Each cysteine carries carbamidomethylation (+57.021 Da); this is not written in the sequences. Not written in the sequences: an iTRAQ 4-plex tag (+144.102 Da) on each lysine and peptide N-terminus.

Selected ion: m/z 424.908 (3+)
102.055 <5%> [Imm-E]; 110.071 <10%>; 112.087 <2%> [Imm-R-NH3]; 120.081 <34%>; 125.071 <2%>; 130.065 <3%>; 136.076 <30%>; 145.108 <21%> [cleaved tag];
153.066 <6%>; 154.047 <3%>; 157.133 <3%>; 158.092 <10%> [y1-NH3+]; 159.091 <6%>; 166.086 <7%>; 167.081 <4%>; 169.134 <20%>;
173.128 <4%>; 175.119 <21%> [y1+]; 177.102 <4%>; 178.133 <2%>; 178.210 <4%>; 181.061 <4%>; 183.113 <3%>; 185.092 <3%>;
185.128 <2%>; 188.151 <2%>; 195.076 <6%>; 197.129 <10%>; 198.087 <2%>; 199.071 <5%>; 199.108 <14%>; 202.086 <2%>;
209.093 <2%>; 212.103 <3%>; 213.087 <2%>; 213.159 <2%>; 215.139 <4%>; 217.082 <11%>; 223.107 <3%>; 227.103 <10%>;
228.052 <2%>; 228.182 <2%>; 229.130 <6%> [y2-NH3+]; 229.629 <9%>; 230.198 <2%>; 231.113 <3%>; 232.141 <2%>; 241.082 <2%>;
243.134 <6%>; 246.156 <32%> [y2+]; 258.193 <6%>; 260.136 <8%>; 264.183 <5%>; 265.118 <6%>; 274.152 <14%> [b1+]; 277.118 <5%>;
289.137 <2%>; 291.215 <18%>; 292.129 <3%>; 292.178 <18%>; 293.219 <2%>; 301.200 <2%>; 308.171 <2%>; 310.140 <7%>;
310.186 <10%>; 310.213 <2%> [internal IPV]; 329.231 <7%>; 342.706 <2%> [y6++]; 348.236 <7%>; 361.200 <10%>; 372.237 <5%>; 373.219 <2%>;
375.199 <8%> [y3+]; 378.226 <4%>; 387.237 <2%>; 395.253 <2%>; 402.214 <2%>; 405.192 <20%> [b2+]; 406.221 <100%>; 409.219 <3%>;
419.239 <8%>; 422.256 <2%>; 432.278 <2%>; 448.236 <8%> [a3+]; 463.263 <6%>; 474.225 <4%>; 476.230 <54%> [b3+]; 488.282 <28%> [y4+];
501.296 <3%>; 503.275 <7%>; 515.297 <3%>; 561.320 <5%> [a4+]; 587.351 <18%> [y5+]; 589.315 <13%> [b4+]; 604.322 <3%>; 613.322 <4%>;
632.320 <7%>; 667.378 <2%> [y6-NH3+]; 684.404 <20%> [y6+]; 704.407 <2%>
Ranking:
1) EMAIPVLEAR - near certain, 99%
Modified residues: only the fixed ones; Molecular formula: C53[13C]3H97N14[15N]O16S; Bond coverage: 9 of 9; Measured neutral mass: 1271.702 Da

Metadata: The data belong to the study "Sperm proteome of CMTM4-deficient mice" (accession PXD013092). Sampled organism(s): Mus musculus. Recorded for this sample: material: sperm; itraq mix: Cmtm4 knockout and wild type. Proteolysis: trypsin. Spectra were acquired on Q Exactive.